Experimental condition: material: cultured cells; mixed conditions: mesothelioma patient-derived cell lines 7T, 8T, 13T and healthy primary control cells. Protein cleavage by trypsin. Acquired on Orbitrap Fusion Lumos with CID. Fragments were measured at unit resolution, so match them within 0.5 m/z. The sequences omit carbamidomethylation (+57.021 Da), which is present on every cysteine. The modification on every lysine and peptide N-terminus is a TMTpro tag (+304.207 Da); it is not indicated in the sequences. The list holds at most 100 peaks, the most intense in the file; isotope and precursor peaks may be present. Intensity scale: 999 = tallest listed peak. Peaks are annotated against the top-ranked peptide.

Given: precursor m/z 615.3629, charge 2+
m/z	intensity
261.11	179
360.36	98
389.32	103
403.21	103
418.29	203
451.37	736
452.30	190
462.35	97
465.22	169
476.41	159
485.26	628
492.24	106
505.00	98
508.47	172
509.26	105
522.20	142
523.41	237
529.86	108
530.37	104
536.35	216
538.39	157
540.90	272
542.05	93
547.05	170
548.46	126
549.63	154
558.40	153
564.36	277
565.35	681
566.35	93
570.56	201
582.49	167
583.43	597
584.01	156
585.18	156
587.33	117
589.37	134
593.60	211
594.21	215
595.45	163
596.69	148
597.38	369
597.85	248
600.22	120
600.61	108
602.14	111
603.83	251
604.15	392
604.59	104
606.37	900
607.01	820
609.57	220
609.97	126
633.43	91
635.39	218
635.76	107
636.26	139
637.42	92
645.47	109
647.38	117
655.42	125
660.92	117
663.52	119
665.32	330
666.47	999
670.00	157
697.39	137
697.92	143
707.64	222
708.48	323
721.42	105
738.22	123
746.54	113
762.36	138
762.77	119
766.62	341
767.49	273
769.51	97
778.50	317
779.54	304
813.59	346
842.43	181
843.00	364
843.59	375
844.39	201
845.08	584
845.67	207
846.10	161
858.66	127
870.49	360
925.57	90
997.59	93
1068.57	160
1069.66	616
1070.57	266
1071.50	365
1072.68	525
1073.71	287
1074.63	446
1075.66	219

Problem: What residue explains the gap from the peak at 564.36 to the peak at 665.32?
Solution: The difference is 100.96, which corresponds to threonine (T), residue mass 101.05.

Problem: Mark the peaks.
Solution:
mz,ion
451.37,y3
564.36,y4
665.32,y5
778.50,y6
452.30,b1
565.35,b2
666.47,b3
647.38,y5-18
606.37,prec-18^2+
566.35,b2 iso1

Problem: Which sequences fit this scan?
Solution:
1. FITIFER: 85%

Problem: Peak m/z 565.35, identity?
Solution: That peak, m/z 565.35, is b2: the first 2 residues (FI), charge 1+.

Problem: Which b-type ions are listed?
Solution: b1, b2 and b3.